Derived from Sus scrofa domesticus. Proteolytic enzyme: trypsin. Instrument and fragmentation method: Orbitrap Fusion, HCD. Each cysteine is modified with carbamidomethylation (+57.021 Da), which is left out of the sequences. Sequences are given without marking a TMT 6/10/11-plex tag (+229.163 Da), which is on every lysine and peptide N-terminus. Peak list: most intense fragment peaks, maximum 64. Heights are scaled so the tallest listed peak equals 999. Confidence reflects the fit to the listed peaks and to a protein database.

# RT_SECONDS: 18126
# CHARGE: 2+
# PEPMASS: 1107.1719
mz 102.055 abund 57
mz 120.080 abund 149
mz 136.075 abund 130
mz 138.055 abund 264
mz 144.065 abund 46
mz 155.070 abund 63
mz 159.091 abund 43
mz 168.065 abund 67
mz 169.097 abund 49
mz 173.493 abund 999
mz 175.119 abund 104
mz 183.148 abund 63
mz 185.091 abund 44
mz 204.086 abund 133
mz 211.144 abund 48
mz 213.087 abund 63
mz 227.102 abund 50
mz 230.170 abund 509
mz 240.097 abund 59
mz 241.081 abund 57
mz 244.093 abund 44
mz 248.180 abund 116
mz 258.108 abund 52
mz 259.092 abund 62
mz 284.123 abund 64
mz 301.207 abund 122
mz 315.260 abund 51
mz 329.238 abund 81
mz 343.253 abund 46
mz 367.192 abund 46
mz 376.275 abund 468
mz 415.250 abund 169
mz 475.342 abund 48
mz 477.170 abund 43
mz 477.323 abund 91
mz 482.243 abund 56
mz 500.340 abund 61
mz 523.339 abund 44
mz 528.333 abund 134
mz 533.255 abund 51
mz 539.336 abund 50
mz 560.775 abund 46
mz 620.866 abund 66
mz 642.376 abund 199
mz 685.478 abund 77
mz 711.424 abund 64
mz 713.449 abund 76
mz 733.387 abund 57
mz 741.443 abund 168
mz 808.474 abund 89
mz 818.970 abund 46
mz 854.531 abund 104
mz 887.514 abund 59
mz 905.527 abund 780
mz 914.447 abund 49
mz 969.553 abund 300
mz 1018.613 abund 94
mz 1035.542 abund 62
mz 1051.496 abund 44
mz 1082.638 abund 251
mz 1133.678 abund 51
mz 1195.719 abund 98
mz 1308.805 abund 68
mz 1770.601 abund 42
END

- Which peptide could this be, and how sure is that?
  ANINVLDLIIPPSFTK (confidence 99%)

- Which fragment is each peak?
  {"y1 +K": 376.275, "y2 +T": 477.323, "y4 +SF": 711.424, "y5 +P": 808.474, "y6 +P": 905.527, "y7 +I": 1018.613, "b1 +A": 301.207, "b2 +N": 415.250, "b3 +I": 528.333, "b4 +N": 642.376, "b5 +V": 741.443, "b6 +L": 854.531, "b7 +D": 969.553, "b8 +L": 1082.638, "b9 +I": 1195.719, "b10 +I": 1308.805, "y6-H2O": 887.514, "a3": 500.340, "a5": 713.449, "internal IP-CO": 183.148, "internal PS": 185.091, "internal IP": 211.144, "F immonium": 120.080, "intact tag": 230.170}

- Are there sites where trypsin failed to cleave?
  The peptide contains none.

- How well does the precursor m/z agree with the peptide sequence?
  Calculated m/z: 1107.1691; error: +2.5 ppm.

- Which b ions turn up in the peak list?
  b1, b2, b3, b4, b5, b6, b7, b8, b9 and b10.

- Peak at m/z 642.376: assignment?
  The identity of the m/z 642.376 peak is b4: the first 4 residues (ANIN), charge 1+.